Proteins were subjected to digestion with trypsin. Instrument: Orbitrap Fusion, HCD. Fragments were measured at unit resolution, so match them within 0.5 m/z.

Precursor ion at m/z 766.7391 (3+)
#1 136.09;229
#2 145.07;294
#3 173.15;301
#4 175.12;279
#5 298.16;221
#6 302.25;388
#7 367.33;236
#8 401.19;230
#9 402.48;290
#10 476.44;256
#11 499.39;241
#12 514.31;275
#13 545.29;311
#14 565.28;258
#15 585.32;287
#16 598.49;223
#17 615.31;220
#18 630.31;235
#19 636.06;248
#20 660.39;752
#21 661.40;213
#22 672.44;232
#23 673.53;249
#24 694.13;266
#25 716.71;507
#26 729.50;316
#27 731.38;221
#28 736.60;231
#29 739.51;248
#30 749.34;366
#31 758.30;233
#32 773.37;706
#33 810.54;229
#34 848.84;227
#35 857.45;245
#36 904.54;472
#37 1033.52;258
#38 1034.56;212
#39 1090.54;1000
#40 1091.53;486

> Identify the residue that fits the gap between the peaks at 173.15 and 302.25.
Gap: 129.10 | Match: glutamate (E) | Residue mass: 129.04

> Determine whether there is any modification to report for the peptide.
Modifications to report: none.

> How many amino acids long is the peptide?
Residues: 22.

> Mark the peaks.
175.12 is y_1 | 545.29 is y_4 | 660.39 is y_5 | 773.37 is y_6 | 904.54 is y_7 | 1033.52 is y_8 | 1090.54 is y_9 | 857.45 is y_16++ | 173.15 is b_2 | 302.25 is b_3 | 401.19 is b_4 | 514.31 is b_5 | 585.32 is b_6 | 739.51 is b_8 | 476.44 is b_10++ | 145.07 is a_2 or y_2++ | 661.40 is y_5 M+1 | 1034.56 is y_8 M+1 | 1091.53 is y_9 M+1

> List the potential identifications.
TAEVIAPGLVSGIGEMIDEQLR [99%]

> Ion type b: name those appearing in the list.
b2, b3, b4, b5, b6, b8 and b10.

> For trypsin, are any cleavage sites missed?
None.

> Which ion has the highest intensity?
That peak, m/z 1090.54, is y_9: the last 9 residues (GEMIDEQLR), charge 1+.